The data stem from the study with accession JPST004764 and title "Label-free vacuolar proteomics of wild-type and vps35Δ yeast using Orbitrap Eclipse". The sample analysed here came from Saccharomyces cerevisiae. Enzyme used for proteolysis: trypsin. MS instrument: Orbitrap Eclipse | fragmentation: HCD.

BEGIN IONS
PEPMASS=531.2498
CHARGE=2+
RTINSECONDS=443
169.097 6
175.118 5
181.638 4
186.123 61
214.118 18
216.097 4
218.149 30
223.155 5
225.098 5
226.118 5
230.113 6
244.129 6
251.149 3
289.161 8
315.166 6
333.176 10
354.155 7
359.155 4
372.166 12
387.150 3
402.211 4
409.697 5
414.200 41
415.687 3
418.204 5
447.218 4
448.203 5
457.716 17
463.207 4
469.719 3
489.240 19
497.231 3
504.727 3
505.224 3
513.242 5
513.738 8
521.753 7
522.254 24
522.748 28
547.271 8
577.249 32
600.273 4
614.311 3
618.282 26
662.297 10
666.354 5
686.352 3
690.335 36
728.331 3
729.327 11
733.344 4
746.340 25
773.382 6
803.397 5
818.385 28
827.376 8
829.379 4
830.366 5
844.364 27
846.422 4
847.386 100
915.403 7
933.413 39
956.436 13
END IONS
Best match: FSHINQC(+57.02)R
Reliability: 95%
Formula: C44H68N16O13S | Error: -2.1 ppm | Matched intensity: 19% | Organism: Saccharomyces cerevisiae | Residues the ladder does not order: Q6-C7
Fragment assignments:
y1	175.118
b3-H2O	354.155
b3	372.166
y6(2+)	414.200
y7(2+)	457.716
y3	463.207
y4	577.249
y5	690.335
Probably co-isolated: NVTQEAENR (2+), giving b2 214.118, y2 289.161, b3 315.166, y3 418.204, y4 489.240, y5 618.282, y6 746.340, y7 847.386